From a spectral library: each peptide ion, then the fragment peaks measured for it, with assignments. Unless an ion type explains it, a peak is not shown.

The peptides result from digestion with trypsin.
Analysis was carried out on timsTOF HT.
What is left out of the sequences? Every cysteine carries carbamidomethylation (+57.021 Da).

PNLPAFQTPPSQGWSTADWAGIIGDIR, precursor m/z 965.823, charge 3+
460.252 = 27 <y4>,
573.338 = 21 <y5>,
644.337 = 6 <y12 2+>,
743.442 = 25 <y7>,
768.406 = 16 <b7>,
809.412 = 11 <y15 2+>,
814.473 = 9 <y8>,
869.446 = 55 <b8>,
959.824 = 7 <precursor-H2O 3+>,
1000.566 = 6 <y9>,
1115.579 = 13 <y10>,
1286.126 = 5 <y24 2+>,
1287.667 = 6 <y12>,
1374.700 = 12 <y13>,
1762.861 = 12 <b17-H2O>,
2027.003 = 100 <y19>,
2081.989 = 14 <b19>,
2128.077 = 14 <y20>,
2153.021 = 19 <b20>,
2323.119 = 7 <b22>,
2403.161 = 8 <y22>,
2436.189 = 13 <b23>
Confidence: firm

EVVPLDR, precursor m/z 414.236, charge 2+
250.645 = 1 <y4 2+>,
290.142 = 1 <y2>,
310.177 = 1 <b3-H2O>,
386.202 = 2 <y3-NH3>,
403.231 = 10 <y3>,
482.274 = 1 <y4-H2O>,
483.253 = 3 <y4-NH3>,
500.282 = 100 <y4>,
599.352 = 22 <y5>,
698.426 = 3 <y6>
Confidence: firm

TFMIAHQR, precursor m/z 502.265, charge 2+
221.132 = 6 <a2>,
249.122 = 5 <b2>,
256.146 = 3 <y4 2+>,
380.170 = 3 <b3>,
423.217 = 3 <y3-NH3>,
440.233 = 4 <y3>,
451.739 = 5 <y7 2+>,
511.277 = 52 <y4>,
607.322 = 5 <y5-NH3>,
624.357 = 50 <y5>,
755.401 = 100 <y6>,
902.467 = 4 <y7>,
1003.518 = 39 <precursor>
Confidence: firm

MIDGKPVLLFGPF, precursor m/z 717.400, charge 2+
217.137 = 14 <a2>,
263.140 = 47 <y2>,
320.160 = 57 <y3>,
360.162 = 7 <b3>,
427.749 = 8 <b8 2+>,
467.229 = 60 <y4>,
545.279 = 26 <b5>,
580.307 = 8 <y5>,
634.855 = 7 <b12 2+>,
693.393 = 8 <y6>,
708.393 = 8 <precursor-H2O 2+>,
723.393 = 8 <b7-H2O>,
741.399 = 23 <b7>,
826.483 = 8 <a8>,
854.481 = 46 <b8>,
889.514 = 15 <y8>,
967.565 = 35 <b9>,
1074.635 = 15 <y10>,
1114.630 = 83 <b10>,
1171.651 = 100 <b11>,
1189.656 = 29 <y11>
Confidence: firm